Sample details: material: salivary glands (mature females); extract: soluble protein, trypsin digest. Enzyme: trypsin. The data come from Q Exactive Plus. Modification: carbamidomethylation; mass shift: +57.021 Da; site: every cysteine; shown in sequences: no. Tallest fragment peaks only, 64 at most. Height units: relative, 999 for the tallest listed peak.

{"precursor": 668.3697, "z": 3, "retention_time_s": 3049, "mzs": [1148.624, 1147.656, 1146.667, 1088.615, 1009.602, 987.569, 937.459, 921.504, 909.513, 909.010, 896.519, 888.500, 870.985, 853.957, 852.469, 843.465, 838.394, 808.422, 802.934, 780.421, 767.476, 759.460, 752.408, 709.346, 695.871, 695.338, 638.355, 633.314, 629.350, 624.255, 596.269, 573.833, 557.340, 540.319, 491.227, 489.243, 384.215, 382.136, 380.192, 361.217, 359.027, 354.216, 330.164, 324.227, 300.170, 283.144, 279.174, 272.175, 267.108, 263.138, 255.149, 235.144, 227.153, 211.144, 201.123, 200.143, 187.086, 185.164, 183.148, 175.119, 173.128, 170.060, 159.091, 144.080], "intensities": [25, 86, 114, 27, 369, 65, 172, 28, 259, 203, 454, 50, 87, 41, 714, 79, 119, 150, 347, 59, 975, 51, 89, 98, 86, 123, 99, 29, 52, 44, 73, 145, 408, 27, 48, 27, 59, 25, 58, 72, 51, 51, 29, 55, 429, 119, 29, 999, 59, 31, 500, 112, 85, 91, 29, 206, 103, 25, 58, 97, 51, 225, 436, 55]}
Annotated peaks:
159.091: imm. W
173.128: internal VT-CO
175.119: y1+
183.148: internal PL-CO
201.123: internal VT
211.144: internal PL
267.108: internal EH
272.175: a2+
279.174: y5++
300.170: b2+
330.164: internal TLD
361.217: y3+
380.192: internal EHL
382.136: internal DEH
540.319: y5-NH3+
557.340: y5+
573.833: y10++
629.350: y11-H2O++
638.355: y11++
695.871: y12++
752.408: y13++
767.476: y7+
802.934: y14++
843.465: y15-H2O++
852.469: y15++
896.519: y8+
909.010: y16++
909.513: y16++ isotope
1009.602: y9+
1146.667: y10+
Possible identities:
1. WLVTLDEHLEPLPVSVR (high, 99%)
Modifications: none
Chemical formula: C93H147N23O26
Monoisotopic mass: 2002.0888 Da
Error: -0.7 ppm
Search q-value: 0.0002
Precursor neutral mass: 2002.087 Da
Order taken from the database: P11-L12, P13-V14, S15-V16